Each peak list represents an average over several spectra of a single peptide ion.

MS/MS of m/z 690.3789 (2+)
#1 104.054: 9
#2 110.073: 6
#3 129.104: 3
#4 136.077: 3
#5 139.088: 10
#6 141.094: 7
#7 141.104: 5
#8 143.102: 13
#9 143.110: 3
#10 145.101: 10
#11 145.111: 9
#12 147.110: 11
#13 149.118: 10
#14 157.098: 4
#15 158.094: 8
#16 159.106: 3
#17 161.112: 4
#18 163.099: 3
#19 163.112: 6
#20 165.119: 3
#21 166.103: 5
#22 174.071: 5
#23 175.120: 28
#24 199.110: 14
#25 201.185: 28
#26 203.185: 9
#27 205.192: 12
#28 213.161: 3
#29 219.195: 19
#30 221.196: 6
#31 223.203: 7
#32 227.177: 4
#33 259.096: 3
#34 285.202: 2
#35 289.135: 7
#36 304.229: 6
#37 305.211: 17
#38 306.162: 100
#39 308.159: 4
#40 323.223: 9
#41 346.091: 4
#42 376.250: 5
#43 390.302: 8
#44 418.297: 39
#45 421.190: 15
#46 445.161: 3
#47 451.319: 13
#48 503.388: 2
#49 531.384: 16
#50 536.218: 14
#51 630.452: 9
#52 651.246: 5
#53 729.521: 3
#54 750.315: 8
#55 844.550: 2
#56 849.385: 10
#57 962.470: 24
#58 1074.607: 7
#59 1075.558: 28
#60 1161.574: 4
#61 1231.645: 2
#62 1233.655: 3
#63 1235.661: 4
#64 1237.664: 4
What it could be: {"[iTRAQ8plex]-ILVVDDDMR": "99%"}
Modified residues: an iTRAQ 8-plex tag on the N-terminus; Monoisotopic mass: 1378.7433 Da; From protein: DNA-binding dual transcriptional regulator OmpR (ompR, P0AA16); Protein positions: 7-15; Stretches of unproven order: none
Peak identities:
#1 104.054: 9 "Imm-M"
#2 110.073: 6 "?"
#3 129.104: 3 "?"
#4 136.077: 3 "?"
#5 139.088: 10 "?"
#6 141.094: 7 "?"
#7 141.104: 5 "?"
#8 143.102: 13 "?"
#9 143.110: 3 "?"
#10 145.101: 10 "?"
#11 145.111: 9 "?"
#12 147.110: 11 "?"
#13 149.118: 10 "?"
#14 157.098: 4 "?"
#15 158.094: 8 "y1-NH3"
#16 159.106: 3 "?"
#17 161.112: 4 "?"
#18 163.099: 3 "?"
#19 163.112: 6 "?"
#20 165.119: 3 "?"
#21 166.103: 5 "?"
#22 174.071: 5 "?"
#23 175.120: 28 "y1"
#24 199.110: 14 "?"
#25 201.185: 28 "?"
#26 203.185: 9 "?"
#27 205.192: 12 "?"
#28 213.161: 3 "int. LV"
#29 219.195: 19 "?"
#30 221.196: 6 "?"
#31 223.203: 7 "?"
#32 227.177: 4 "?"
#33 259.096: 3 "?"
#34 285.202: 2 "?"
#35 289.135: 7 "y2-NH3"
#36 304.229: 6 "?"
#37 305.211: 17 "whole tag"
#38 306.162: 100 "y2"
#39 308.159: 4 "?"
#40 323.223: 9 "?"
#41 346.091: 4 "int. DDD"
#42 376.250: 5 "?"
#43 390.302: 8 "a1"
#44 418.297: 39 "b1"
#45 421.190: 15 "y3"
#46 445.161: 3 "int. VDDD"
#47 451.319: 13 "?"
#48 503.388: 2 "a2"
#49 531.384: 16 "b2"
#50 536.218: 14 "y4"
#51 630.452: 9 "b3"
#52 651.246: 5 "y5"
#53 729.521: 3 "b4"
#54 750.315: 8 "y6"
#55 844.550: 2 "b5"
#56 849.385: 10 "y7"
#57 962.470: 24 "y8"
#58 1074.607: 7 "b7"
#59 1075.558: 28 "?"
#60 1161.574: 4 "?"
#61 1231.645: 2 "?"
#62 1233.655: 3 "?"
#63 1235.661: 4 "?"
#64 1237.664: 4 "?"

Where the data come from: The sample originates from Escherichia coli. Fragmentation was done with HCD.